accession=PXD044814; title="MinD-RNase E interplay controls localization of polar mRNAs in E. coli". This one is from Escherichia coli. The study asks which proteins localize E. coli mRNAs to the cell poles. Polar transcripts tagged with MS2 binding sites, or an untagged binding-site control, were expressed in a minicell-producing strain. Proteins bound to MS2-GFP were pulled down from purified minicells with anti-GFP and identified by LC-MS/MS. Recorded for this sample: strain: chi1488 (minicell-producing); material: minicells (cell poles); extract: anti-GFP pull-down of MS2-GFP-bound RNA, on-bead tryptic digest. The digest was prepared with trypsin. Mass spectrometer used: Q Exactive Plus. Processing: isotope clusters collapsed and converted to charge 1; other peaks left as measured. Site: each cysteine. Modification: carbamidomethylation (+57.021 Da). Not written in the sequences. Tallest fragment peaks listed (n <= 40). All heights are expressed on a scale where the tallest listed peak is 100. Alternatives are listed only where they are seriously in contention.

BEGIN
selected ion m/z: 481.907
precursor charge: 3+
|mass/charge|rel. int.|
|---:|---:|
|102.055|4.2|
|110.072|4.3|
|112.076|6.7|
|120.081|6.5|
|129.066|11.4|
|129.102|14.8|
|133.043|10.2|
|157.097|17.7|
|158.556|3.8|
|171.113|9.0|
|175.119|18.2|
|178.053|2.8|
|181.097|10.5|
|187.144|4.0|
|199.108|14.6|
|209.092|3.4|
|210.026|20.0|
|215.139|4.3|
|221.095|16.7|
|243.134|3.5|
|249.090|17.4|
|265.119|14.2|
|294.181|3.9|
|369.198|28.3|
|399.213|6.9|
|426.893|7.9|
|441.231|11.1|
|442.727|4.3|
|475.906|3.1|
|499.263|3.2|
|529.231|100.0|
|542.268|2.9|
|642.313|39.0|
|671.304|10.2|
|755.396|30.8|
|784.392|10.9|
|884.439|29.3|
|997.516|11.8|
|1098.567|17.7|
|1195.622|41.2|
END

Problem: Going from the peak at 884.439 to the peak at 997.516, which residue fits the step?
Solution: Peak-to-peak difference 113.077; matches leucine or isoleucine (L/I), residue mass 113.084.

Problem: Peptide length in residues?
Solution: 12 amino acid residues.

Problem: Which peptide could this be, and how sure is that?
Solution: M(+15.99)TPTIELICGHR
Match confidence: 99%
Other candidates: none

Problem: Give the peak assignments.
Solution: {"y4": 529.231, "y10": 1195.622, "y5": 642.313, "y6": 755.396, "y7": 884.439, "y3": 369.198, "y1": 175.119, "y9": 1098.567, "b2": 249.090, "a2": 221.095, "internal TP": 199.108, "y4^2": 265.119, "y8": 997.516, "internal PTIE": 441.231, "b7-H2O": 784.392, "internal TP-H2O": 181.097, "C(cam) immonium": 133.043, "b6-H2O": 671.304, "internal TP-CO": 171.113, "y10^3": 399.213, "internal TI": 215.139, "H immonium": 110.072, "y7^2": 442.727, "E immonium": 102.055, "internal TI-CO": 187.144, "internal IE": 243.134, "y8^2": 499.263, "precursor-H2O^3": 475.906, "b5-H2O": 542.268}